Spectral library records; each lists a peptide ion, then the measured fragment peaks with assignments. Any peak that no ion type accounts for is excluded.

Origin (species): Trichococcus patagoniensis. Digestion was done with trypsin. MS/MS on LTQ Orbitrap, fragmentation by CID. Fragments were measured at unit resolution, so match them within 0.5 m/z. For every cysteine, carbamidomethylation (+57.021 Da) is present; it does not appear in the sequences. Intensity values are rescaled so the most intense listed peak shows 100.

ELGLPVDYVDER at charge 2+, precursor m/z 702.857
300.1 : 3 = b3;
384.9 : 2 = a4;
394.8 : 11 = b4-18;
496.7 : 11 = y8^2;
680.9 : 5 = y5;
796.2 : 8 = y6;
992.2 : 100 = y8;
1101.3 : 6 = b10;
1162.5 : 8 = y10
Estimated probability: 0.99

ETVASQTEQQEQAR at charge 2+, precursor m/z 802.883
374.3 : 28 = y3;
383.0 : 13 = b4-18;
503.2 : 38 = y4;
598.1 : 19 = b6-18;
602.8 : 19 = y10^2;
614.2 : 10 = y5-17;
616.3 : 10 = b6;
631.3 : 43 = y5;
638.2 : 34 = y11^2;
687.7 : 43 = y12^2;
699.2 : 25 = b7-18;
717.2 : 21 = b7;
742.4 : 7 = y6-17;
759.4 : 43 = y6;
828.1 : 21 = b8-18;
829.3 : 11 = b8-17;
846.2 : 13 = b8;
888.3 : 50 = y7;
974.2 : 35 = b9;
989.4 : 100 = y8;
1100.5 : 8 = y9-17;
1117.4 : 30 = y9;
1186.4 : 14 = y10-18;
1204.4 : 72 = y10;
1213.4 : 21 = b11-18;
1275.5 : 29 = y11;
1359.3 : 45 = b12;
1430.4 : 28 = b13
Estimated probability: 0.99

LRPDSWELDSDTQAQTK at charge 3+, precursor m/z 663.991
376.1 : 16 = y3;
429.1 : 12 = y4-18;
442.6 : 27 = b7^2;
447.1 : 18 = y4;
499.3 : 50 = b8^2;
544.7 : 21 = y10-18^2;
553.7 : 10 = y10^2;
556.7 : 63 = b9^2;
600.2 : 46 = b10^2;
676.3 : 10 = y6;
708.4 : 27 = b12^2;
755.3 : 24 = b6;
763.3 : 8 = b13-18^2;
772.1 : 80 = b13^2;
791.3 : 10 = y7;
798.9 : 20 = b14-18^2;
807.8 : 66 = b14^2;
871.7 : 100 = b15^2;
878.2 : 25 = y8;
884.3 : 51 = b7;
922.3 : 61 = b16^2;
993.2 : 18 = y9;
997.4 : 15 = b8
Estimated probability: 0.99

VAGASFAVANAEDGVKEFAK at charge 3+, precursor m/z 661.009
622.2 : 2 = y5;
640.0 : 10 = y12^2;
689.3 : 6 = y13^2;
725.0 : 15 = y14^2;
798.6 : 18 = y15^2;
842.4 : 18 = y16^2;
877.9 : 2 = y17^2;
906.1 : 100 = y18^2;
941.4 : 12 = y19^2 or b11-18
Estimated probability: 0.99